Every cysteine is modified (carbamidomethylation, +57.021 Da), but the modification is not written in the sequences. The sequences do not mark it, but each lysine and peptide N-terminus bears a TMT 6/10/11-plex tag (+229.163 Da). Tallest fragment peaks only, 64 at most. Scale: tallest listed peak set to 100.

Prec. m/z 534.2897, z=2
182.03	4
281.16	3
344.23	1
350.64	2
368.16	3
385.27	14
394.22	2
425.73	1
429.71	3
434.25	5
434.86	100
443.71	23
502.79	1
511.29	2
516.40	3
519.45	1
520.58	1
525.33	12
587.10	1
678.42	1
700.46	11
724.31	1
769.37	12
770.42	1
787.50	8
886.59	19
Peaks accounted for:
182.03  y1 +Y
281.16  y2 +V
368.16  y3 +S
700.46  b4
787.50  b5 +S
886.59  b6 +V
769.37  b5-H2O
525.33  p-H2O++
Best candidate: NWGLSVY
Assignment confidence: 0.99
Alternatives: nothing close
PTMs: only the fixed ones | Intensity explained: 31% | Bond coverage: 3 of 6 | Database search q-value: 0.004 | Protein: Alpha-1-acid glycoprotein 1 (ORM1, P02763) | Residues: 139-145 | Species: Homo sapiens | Measured neutral mass: 1066.565 Da | Specificity: one end was not made by the enzyme

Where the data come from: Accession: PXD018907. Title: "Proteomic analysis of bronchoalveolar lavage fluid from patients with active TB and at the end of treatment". The biological source of the sample is Homo sapiens. Enzymatic digestion was performed using trypsin. Fragmentation was carried out by CID, with Orbitrap Fusion Lumos as the instrument. The fragment scans are low resolution (about ±0.5 m/z).